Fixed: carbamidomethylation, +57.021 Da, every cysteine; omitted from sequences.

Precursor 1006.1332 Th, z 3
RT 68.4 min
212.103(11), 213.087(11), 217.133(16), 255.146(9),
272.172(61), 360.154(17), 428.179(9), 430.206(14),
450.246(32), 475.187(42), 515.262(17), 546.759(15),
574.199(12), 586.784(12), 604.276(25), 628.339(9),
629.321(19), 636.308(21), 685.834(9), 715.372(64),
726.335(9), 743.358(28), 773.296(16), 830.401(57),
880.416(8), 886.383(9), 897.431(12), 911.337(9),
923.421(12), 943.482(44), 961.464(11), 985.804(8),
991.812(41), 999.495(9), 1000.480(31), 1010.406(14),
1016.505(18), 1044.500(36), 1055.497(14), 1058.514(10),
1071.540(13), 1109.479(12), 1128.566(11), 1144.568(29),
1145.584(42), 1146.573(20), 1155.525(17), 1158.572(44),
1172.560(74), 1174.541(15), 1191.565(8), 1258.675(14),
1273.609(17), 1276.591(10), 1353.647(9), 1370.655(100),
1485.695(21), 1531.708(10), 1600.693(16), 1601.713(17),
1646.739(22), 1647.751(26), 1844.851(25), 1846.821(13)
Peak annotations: b2 (212.103); internal DP (213.087); y2-17 (255.146); y2 (272.172); internal PFD (360.154); internal PDSQ (428.179); internal PGFQ (430.206); y4 (515.262); b10^2+ (586.784); y5 (628.339); b5 (629.321); y12^2+ (685.834); y6 (715.372); b6-17 (726.335); b6 (743.358); y7 (830.401); b8-17 (880.416); b8 (897.431); y8 (943.482); a9 (1016.505); b9 (1044.500); y9 (1071.540); a10 (1144.568); b10-17 (1155.525); y10 (1158.572); b10 (1172.560); y11 (1273.609); y12-17 (1353.647); y12 (1370.655); y13 (1485.695); b13 (1531.708); y14 (1600.693); b14 (1646.739); b14 M+1 (1647.751); y16 (1844.851)
Candidate: NPNFRNPGFQPFDDPDSQIDSLNEPR
Estimated probability: 99%
Mods: none; Elemental formula: C131H190N38O45; Monoisotopic mass: 3015.3747 Da; Bonds covered: 18 of 25; Source protein: ATP synthase subunit d, mitochondrial (DPMN_025155, A0A9D4LQS5); Location: 148-173; Protein's organism: Dreissena polymorpha; Observed mass: 3015.378 Da

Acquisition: Species: Dreissena polymorpha. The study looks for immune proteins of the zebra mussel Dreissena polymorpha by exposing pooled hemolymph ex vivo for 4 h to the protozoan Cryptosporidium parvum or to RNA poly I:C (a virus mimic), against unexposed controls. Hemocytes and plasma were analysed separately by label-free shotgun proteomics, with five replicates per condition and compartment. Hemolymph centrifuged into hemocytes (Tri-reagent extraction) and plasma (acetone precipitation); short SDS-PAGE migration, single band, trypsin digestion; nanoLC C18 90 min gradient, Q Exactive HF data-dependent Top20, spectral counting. The protease used was trypsin. Tandem mass spectra were obtained on Q Exactive HF.